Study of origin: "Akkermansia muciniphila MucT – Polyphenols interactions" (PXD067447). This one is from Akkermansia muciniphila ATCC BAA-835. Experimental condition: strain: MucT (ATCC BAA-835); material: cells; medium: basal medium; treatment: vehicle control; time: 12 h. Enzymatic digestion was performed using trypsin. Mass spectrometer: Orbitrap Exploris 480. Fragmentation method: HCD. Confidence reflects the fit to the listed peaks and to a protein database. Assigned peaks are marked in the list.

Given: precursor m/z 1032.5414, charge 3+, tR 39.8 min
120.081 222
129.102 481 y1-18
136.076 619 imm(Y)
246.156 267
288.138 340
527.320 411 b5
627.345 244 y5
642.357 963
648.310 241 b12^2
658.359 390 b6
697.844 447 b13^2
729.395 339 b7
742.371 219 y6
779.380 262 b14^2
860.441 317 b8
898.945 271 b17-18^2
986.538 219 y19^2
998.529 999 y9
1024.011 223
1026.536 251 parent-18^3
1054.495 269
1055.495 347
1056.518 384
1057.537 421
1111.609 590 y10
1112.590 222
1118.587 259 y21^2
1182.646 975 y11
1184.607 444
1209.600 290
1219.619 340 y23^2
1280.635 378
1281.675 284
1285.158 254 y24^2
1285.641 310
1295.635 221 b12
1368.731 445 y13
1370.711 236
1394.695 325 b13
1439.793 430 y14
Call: KDLGLMAMTYGNVYVASVALGAKDEHTLK
Probability correct: 99%
Next best: none found
Elemental formula: C137H223N35O42S2
Calculated monoisotopic mass: 3094.5831 Da
Precursor mass error: +6.2 ppm
Explained intensity: 63%
From protein: Pyruvate flavodoxin/ferredoxin oxidoreductase domain protein (Amuc_0799, B2UQ98)
Species: Akkermansia muciniphila
Order not shown by the fragments: K1-L5, T9-Y10, G11-N12, S17-V18, G21-K23, E25-K29